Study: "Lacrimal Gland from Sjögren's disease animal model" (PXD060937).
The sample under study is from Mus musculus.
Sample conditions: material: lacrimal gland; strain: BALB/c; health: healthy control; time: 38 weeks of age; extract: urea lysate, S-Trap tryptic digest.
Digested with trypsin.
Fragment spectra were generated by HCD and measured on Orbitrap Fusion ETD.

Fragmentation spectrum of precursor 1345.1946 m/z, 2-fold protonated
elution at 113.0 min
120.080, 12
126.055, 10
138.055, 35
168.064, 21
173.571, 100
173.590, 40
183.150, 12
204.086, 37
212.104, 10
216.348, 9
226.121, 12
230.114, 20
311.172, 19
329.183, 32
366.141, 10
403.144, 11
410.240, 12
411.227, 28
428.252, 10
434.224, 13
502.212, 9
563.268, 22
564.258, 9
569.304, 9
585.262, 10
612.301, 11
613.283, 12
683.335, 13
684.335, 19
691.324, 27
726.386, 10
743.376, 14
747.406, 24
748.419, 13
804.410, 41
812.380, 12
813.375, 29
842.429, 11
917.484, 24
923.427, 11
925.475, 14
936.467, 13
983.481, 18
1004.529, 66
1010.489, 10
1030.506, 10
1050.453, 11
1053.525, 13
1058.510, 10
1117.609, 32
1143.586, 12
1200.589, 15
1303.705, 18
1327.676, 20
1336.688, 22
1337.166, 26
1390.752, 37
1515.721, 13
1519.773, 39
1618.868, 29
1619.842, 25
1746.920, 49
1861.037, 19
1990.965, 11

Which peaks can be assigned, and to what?
y4+ at 434.224; y5+ at 563.268; y6+ at 691.324; y7+ at 804.410; y8+ at 917.484; y9+ at 1004.529; y10+ at 1117.609; y12+ at 1303.705; y13+ at 1390.752; y14+ at 1519.773; y15+ at 1618.868; y17+ at 1746.920; b2+ at 230.114; b3+ at 329.183; b4+ at 428.252; b2-H2O+ at 212.104; b3-H2O+ at 311.172; b4-H2O+ at 410.240; b4-NH3+ at 411.227; b6-H2O+ at 612.301; b6-NH3+ at 613.283; b7-H2O+ at 683.335; b8-H2O+ at 812.380; b8-NH3+ at 813.375; b9-H2O+ at 925.475; b10-NH3+ at 983.481; b11-H2O+ at 1053.525; precursor-NH3++ at 1336.688; int(SDAE) at 403.144

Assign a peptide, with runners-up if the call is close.
1. QTVVSDAELGAVESSVISLLQEAESK, probability 99%

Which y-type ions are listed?
y4, y5, y6, y7, y8, y9, y10, y12, y13, y14, y15 and y17.

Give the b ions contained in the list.
b2, b3 and b4.